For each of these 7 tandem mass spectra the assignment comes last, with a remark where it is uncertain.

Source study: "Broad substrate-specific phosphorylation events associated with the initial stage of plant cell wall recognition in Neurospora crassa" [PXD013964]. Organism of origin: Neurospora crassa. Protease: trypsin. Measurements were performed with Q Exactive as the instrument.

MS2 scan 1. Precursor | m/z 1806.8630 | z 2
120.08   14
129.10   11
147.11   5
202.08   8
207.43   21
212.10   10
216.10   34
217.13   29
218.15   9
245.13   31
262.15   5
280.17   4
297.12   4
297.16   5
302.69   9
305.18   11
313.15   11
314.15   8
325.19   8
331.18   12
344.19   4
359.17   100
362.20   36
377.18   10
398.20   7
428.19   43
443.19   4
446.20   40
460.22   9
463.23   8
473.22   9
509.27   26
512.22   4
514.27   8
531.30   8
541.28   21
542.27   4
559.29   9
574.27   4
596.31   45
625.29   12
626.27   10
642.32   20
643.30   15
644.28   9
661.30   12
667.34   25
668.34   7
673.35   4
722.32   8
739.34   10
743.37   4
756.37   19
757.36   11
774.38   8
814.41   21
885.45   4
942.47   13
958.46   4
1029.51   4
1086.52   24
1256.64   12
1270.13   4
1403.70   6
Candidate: TNPFNSITTPGGLVSPTAGASS(+79.97)AFGLGSGAFASFGSAK as its M+1 isotope
Probability correct: 0.30
Other contenders: TNPFNSITTPGGLVS(+79.97)PTAGASSAFGLGSGAFASFGSAK as its M+1 isotope [0.30]; TNPFNSITTPGGLVSPTAGAS(+79.97)SAFGLGSGAFASFGSAK as its M+1 isotope [0.25]; TNPFNSITT(+79.97)PGGLVSPTAGASSAFGLGSGAFASFGSAK as its M+1 isotope [0.10]
Too few site-determining ions to place the modification firmly.
Peak identities for the leading candidate:
int(NPF)	359.17
y6	596.31
int(PFNS)	446.20
y4	362.20
b2	216.10
int(PF)	245.13
int(PF-CO)	217.13
y5	509.27
y7	667.34
y12	1086.52
y8	814.41
b7-H2O	756.37
imm. F	120.08
y10	942.47
y14	1256.64
b6	661.30
b7-NH3	757.36
y1-H2O	129.10
b3	313.15
y3	305.18
int(AFAS)	377.18
int(NP)	212.10
b4	460.22
b6-NH3	644.28
y2	218.15
int(NPFN)	473.22
int(PFNSI)	559.29
int(NS)	202.08
int(PGGL)	325.19
b7	774.38
int(PTAGA)	398.20
y15	1403.70
y1	147.11
y11	1029.51
b9-H2O	958.46
b5	574.27
y4-H2O	344.19
y9	885.45
b4-NH3	443.19

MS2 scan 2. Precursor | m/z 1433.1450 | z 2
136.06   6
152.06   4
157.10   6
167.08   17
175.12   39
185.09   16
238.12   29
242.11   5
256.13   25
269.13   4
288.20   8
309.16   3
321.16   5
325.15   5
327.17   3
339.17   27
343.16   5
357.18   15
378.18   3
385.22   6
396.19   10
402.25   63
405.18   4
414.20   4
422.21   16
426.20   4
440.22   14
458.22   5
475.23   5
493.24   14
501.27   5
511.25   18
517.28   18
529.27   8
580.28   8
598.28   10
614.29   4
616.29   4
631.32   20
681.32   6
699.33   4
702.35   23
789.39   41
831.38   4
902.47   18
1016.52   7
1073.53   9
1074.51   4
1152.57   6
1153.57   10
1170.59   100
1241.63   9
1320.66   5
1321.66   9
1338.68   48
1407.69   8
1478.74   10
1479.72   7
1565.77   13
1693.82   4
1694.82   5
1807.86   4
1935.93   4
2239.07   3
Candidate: PSATTASTNGANGASAS(+79.97)PAPGNLSANDNIR as its M+1 isotope
Probability correct: 0.90
Other contenders: -
Bond coverage: 19 of 29
Order taken from the database: P1-S2, T8-S17
Peak identities:
y11	1170.59
y3	402.25
y13	1338.68
y7	789.39
y1	175.12
b3-H2O	238.12
b4-H2O	339.17
b3	256.13
y6	702.35
y5	631.32
y8	902.47
b6-H2O	511.25
y4	517.28
b2-H2O	167.08
b2	185.09
b4	357.18
b5-H2O	440.22
y16-H3PO4	1565.77
y11-NH3	1153.57
y15-H3PO4	1478.74
b7-H2O	598.28
y10	1073.53
y12	1241.63
y13-NH3	1321.66
y14-H3PO4	1407.69
y2	288.20
b6	529.27
y9	1016.52
y11-H2O	1152.57
a2	157.10
y3-NH3	385.22
b5	458.22
y13-H2O	1320.66
y18-H3PO4 M+1	1694.82
int(DNI)	343.16
a6	501.27
y18-H3PO4	1693.82
b7	616.29
b8-H2O	699.33
y5-NH3	614.29
int(PGN)	269.13
y19-H3PO4	1807.86
y21-H3PO4	1935.93

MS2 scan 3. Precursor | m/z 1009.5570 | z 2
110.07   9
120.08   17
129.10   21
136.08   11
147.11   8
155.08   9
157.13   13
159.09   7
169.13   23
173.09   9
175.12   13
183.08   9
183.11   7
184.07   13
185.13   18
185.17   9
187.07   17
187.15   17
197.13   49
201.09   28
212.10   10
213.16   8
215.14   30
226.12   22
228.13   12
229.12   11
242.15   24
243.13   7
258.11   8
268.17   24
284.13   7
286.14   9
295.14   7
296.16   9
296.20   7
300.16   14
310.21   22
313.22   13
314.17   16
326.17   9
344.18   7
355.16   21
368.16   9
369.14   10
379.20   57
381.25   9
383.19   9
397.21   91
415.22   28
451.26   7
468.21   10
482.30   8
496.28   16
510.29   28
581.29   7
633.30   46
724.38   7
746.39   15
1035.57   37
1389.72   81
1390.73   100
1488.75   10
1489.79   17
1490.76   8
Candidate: EALTIVPQEPTLFMGTIR as its M+2 isotope
Probability correct: 0.85
Other contenders: -
Bond coverage: 7 of 17
Order taken from the database: E1-A2, I5-V6, P7-E9, P10-L12, F13-I17
Peak identities:
y12 M+1	1390.73
b4-H2O	397.21
y12	1389.72
y9	1035.57
b2	201.09
b4	415.22
b5-H2O	510.29
int(IVP)	310.21
int(PQE)	355.16
imm. F	120.08
b3	314.17
y1	175.12
b3-H2O	296.16
a2	173.09
b2-H2O	183.08
y6	724.38

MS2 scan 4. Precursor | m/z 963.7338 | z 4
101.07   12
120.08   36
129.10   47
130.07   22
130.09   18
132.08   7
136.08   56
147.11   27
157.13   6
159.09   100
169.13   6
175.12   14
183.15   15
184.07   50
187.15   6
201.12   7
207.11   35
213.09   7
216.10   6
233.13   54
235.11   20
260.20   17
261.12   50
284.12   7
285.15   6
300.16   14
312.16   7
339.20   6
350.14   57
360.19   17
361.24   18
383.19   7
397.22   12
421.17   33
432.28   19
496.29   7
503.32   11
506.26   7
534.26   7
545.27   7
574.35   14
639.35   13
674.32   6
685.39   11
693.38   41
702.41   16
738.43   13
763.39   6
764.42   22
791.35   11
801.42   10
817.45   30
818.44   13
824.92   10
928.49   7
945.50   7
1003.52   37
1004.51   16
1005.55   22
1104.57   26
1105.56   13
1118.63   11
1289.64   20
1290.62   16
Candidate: AYDAIEGAVGGKPIWVTETGWPYVGQTWDQAAATIK as its M+2 isotope
Probability correct: 0.90
Other contenders: -
Bond coverage: 17 of 35
Order taken from the database: A1-Y2, E6-A8, V9-W21, P22-V24, G25-Q26
Peak identities:
imm. W	159.09
b3	350.14
imm. Y	136.08
int(PY-CO)	233.13
int(PY)	261.12
y1-H2O	129.10
y9	1003.52
a2	207.11
b4	421.17
y8	817.45
y1	147.11
y10	1104.57
b2	235.11
y12	1289.64
y4	432.28
y1-NH3	130.09
y3	361.24
int(PYV)	360.19
y2	260.20
y7	702.41
int(DAI)	300.16
y6	574.35
int(PIW)	397.22
imm. Q	101.07
y5	503.32
b8	791.35
y7-NH3	685.39
y15^2+	824.92
int(PYVGQ)	545.27
b5	534.26
a5	506.26
int(VT)	201.12
int(VGQ)	285.15

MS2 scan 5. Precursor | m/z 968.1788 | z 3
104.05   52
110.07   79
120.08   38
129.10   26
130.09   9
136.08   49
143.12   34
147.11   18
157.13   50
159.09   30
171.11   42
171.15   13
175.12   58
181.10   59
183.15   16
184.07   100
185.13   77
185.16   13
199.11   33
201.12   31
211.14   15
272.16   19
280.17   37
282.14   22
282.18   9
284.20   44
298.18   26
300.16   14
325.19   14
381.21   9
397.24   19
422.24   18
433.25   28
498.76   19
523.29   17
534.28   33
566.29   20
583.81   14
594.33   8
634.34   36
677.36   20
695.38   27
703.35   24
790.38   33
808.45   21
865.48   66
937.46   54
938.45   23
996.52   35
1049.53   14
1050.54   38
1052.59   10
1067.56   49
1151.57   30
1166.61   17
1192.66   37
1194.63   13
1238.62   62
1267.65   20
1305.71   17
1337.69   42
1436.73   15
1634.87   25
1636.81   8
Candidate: PPLNTATIGMAVTPTVVSTLFSHYLDR as its M+1 isotope
Probability correct: 0.99
Other contenders: -
Bond coverage: 20 of 26
Order taken from the database: P1-N4, P14-T15, Y24-D26
Peak identities:
imm. H	110.07
b9	865.48
y10	1238.62
int(TP-H2O)	181.10
y1	175.12
y7	937.46
imm. M	104.05
imm. Y	136.08
b11	1067.56
int(IG)	171.11
y11	1337.69
imm. F	120.08
y8	1050.54
int(VTP-H2O)	280.17
b10	996.52
int(IG-CO)	143.12
int(TP)	199.11
y6	790.38
int(VT)	201.12
y9	1151.57
b7	695.38
int(VTP)	298.18
y14	1634.87
y5	703.35
int(TPT-H2O)	282.14
b8	808.45
b13	1267.65
y4	566.29
b7-H2O	677.36
int(TIG)	272.16
int(PTVV)	397.24
b4	422.24
b5	523.29
b12	1166.61
int(PL-CO)	183.15
y12	1436.73
int(PL)	211.14
int(TPT)	300.16
int(PLN)	325.19
b11-H2O	1049.53
b6	594.33

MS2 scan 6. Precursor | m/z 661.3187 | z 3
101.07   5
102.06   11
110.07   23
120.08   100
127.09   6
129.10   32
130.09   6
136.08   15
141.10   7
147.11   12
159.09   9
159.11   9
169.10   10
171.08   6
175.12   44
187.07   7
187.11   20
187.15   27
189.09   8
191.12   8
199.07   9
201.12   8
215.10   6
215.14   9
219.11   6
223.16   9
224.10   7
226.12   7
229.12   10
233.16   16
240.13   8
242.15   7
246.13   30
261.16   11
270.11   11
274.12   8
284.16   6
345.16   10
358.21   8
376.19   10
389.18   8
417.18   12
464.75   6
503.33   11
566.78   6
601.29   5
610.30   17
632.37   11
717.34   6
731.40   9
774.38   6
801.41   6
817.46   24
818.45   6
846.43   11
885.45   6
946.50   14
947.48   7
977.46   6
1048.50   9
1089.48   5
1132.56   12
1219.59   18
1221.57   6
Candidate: ESAFLDVSGEEGQETVKR as its M+1 isotope
Probability correct: 0.90
Other contenders: -
Bond coverage: 8 of 17
Order taken from the database: E1-L5, D6-V7, G9-E10, G12-Q13, T15-K17
Peak identities:
imm. F	120.08
y1	175.12
y7	817.46
int(VS)	187.11
y11	1219.59
y11^2+	610.30
int(FL-CO)	233.16
y8	946.50
y10	1132.56
b4-H2O	417.18
b3-H2O	270.11
y4	503.33
y5	632.37
int(FL)	261.16
a1	102.06
int(VS-H2O)	169.10
int(FLD)	376.19
int(LD)	229.12
int(VS-CO)	159.11
b2-H2O	199.07
int(TV)	201.12
a2	189.09
int(AF-CO)	191.12
int(GE)	187.07
y10^2+	566.78
int(AF)	219.11
y13^2+	717.34
int(DV)	215.10
y8-H2O^2+	464.75
imm. Q	101.07
y11-H2O^2+	601.29

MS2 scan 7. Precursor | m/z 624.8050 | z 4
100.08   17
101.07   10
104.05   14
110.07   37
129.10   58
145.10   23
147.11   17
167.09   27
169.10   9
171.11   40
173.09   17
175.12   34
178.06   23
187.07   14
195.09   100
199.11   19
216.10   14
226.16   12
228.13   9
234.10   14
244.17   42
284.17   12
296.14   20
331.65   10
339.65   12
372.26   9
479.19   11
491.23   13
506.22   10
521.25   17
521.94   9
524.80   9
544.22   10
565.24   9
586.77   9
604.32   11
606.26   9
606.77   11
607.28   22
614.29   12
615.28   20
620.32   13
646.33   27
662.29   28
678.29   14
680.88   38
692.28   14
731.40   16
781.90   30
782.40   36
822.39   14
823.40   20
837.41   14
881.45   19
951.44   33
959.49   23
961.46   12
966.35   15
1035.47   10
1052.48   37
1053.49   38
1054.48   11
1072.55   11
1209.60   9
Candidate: ATGGMSGATPTPANAHLGNETGEKPK as its M+2 isotope
Probability correct: 0.55
Other contenders: ATGGMSGATPTPAN(+0.98)AHLGNETGEKPK as its M+1 isotope [0.30]
The extra dalton could be deamidation or an isotope peak.
Peak identities for the leading candidate:
y1-H2O	129.10
y2	244.17
imm. H	110.07
y15^2+ M+1	782.40
y15^2+	781.90
y9	959.49
a2	145.10
y1	147.11
b2	173.09
imm. M	104.05
y2-H2O	226.16
y10	1072.55
b7-H2O	544.22
y3	372.26